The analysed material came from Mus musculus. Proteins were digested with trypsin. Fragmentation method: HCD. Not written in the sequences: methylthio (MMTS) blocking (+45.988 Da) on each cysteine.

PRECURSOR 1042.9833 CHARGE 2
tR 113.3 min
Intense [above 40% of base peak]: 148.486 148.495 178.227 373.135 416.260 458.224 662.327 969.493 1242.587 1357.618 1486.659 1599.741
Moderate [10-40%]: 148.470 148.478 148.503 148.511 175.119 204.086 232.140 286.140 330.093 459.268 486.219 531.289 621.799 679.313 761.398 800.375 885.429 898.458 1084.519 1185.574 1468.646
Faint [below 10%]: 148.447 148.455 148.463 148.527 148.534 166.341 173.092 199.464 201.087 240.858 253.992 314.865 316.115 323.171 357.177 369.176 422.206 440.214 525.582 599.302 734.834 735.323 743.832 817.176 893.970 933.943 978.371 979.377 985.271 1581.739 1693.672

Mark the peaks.
a2 173.09
y1 175.12
b2 201.09
internal DGI 286.14
b3 316.12
internal DLQ 357.18
b4 373.14
y3 416.26
a5 458.22
b5 486.22
y4 531.29
b6 599.30
y11++ 621.80
y5 662.33
y12++ 679.31
y13-H2O++ 734.83
y13-NH3++ 735.32
y13++ 743.83
y6 761.40
y14++ 800.38
y16++ 885.43
y7 898.46
y17-H2O++ 933.94
y8 969.49
y9 1084.52
y10 1185.57
y11 1242.59
y12 1357.62
y13-H2O 1468.65
y13 1486.66
y14-H2O 1581.74
y14 1599.74

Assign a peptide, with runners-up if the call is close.
AEDGILEN(deam)GTDAHVMDLQR
Conf.: 99%

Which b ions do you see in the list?
b2, b3, b4, b5 and b6.

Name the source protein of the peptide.
Isoform 2 of Leucine-rich repeat flightless-interacting protein 1 (Lrrfip1, Q3UZ39-2), residues 513 to 531 (shared; other genes: 2).

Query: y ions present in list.
y1, y3, y4, y5, y6, y7, y8, y9, y10, y11, y12, y13, y14 and y16.

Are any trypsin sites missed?
There are none.